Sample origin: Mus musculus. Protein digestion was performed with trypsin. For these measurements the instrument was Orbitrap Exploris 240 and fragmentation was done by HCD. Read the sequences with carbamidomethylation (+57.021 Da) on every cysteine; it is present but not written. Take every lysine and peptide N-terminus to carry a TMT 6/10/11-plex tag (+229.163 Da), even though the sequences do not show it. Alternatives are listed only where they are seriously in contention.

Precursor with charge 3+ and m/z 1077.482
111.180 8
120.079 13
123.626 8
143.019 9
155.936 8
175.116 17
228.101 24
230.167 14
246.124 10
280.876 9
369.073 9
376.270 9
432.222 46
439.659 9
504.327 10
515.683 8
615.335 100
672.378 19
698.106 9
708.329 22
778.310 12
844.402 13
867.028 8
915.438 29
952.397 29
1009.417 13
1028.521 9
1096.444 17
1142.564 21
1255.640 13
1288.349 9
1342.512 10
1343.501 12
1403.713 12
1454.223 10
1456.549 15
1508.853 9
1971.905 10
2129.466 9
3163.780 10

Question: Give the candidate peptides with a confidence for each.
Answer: {"SDFEEN[+0.9840]GSMDNVCLFLNLANDPTIER": "98%"}

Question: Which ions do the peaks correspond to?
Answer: 615.335 = y5; 432.222 = b2; 915.438 = y8; 952.397 = b6; 708.329 = b4; 1142.564 = y10; 1096.444 = b8; 175.116 = y1; 1456.549 = b11; 230.167 = tag ion; 1255.640 = y11; 120.079 = Imm-F; 1009.417 = b7; 844.402 = y7; 1342.512 = b10; 1028.521 = y9

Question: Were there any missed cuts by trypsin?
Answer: Count: 0.

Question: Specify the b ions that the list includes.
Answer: b2, b4, b6, b7, b8, b10 and b11.